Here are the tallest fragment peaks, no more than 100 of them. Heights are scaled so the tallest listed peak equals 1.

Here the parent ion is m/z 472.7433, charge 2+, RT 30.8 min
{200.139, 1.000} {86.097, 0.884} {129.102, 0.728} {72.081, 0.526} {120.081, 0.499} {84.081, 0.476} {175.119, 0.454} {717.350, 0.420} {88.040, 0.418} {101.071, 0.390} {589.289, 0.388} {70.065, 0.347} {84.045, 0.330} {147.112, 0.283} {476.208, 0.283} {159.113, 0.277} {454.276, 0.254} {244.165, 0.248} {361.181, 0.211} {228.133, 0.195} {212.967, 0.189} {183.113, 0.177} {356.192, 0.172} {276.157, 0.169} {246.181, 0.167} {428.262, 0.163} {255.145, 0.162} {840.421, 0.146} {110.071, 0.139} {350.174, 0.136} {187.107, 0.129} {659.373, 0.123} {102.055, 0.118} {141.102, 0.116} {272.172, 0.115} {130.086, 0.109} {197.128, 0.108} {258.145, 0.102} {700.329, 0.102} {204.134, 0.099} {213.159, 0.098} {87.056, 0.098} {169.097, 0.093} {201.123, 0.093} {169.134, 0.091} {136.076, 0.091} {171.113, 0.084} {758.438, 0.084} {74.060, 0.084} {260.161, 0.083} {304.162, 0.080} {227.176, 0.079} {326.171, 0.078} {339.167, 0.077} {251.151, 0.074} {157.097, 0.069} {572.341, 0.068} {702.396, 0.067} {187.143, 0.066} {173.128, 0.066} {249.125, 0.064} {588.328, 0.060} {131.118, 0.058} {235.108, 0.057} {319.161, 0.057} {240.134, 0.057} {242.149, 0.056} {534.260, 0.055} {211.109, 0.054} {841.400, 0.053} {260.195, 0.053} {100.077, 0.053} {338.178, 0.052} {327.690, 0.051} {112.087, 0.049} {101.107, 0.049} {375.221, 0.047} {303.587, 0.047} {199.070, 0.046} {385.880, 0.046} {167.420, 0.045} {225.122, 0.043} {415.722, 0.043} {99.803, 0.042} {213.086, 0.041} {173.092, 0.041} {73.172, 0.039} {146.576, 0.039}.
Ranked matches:
- NLQLDADR, probability 99%
Modified residues: none; Molecular formula: C38H65N13O15; Precursor mass error: -0.3 ppm; Cleavages seen: 6 of 7; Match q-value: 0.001; Source protein: Semaphorin-4B (SEMA4B, F1MYZ4); Order not fixed by the main ion series: A6-D7
Matched peaks: 175.119 -> y1 +R, 361.181 -> y3 +AD, 476.208 -> y4 +D, 589.289 -> y5 +L, 717.350 -> y6 +Q, 415.722 -> y7 2+ +L, 228.133 -> b2 +NL, 356.192 -> b3 +Q, 700.329 -> y6-NH3, 350.174 -> y6-H2O 2+, 211.109 -> b2-NH3, 338.178 -> b3-H2O, 339.167 -> b3-NH3, 87.056 -> a1, 200.139 -> a2, 84.045 -> Imm-Q-NH3, 86.097 -> Imm-L/I, 88.040 -> Imm-D, 101.071 -> Imm-Q, 112.087 -> Imm-R-NH3

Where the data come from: The biological material was derived from Bos taurus. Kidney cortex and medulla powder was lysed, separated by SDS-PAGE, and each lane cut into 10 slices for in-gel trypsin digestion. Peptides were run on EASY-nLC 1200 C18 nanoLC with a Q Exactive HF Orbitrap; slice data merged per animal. The proteins had been digested by trypsin. Spectra from Q Exactive HF.